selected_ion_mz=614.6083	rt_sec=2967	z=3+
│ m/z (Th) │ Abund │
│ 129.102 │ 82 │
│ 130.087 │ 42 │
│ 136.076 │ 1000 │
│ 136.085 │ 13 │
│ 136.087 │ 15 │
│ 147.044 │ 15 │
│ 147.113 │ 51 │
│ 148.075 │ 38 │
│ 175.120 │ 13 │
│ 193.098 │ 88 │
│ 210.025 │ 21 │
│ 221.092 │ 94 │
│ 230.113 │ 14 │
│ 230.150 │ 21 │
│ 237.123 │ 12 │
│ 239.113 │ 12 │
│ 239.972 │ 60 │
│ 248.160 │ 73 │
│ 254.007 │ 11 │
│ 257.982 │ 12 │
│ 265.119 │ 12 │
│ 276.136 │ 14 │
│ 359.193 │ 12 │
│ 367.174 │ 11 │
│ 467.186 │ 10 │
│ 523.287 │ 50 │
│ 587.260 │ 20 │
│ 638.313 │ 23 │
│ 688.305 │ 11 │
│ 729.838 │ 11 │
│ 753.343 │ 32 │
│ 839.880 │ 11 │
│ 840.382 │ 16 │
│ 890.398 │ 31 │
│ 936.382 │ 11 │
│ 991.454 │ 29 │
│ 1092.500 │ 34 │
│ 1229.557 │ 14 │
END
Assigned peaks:
y_1: 147.113
y_2: 248.160
y_4: 523.287
y_5: 638.313
y_6: 753.343
y_7: 890.398
y_8: 991.454
y_9: 1092.500
y_10: 1229.557
y_12^2+: 729.838
y_14^2+: 839.880
b_2: 221.092
y_1-H2O: 129.102
y_1-NH3: 130.087
y_2-H2O: 230.150
y_3-NH3: 359.193
b_4-H2O: 467.186
a_2: 193.098
TQ internal: 230.113
YT-CO internal: 237.123
HT internal: 239.113
YT internal: 265.119
FQ internal: 276.136
TQH internal: 367.174
imm. Y: 136.076
y_14^2+ isotope: 840.382
Putative peptide: YGYTQHTTHDDFQTK (near certain)
Theoretical neutral mass: 1840.8016 Da
Cleavages seen: 12 of 14
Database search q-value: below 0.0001
Precursor neutral mass: 1840.803 Da

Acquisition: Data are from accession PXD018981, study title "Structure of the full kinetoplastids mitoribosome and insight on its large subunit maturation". The study covers Leishmania tarentolae and Trypanosoma cruzi cruzi. The enzyme used for digestion was trypsin. Data were collected with HCD fragmentation on Q Exactive.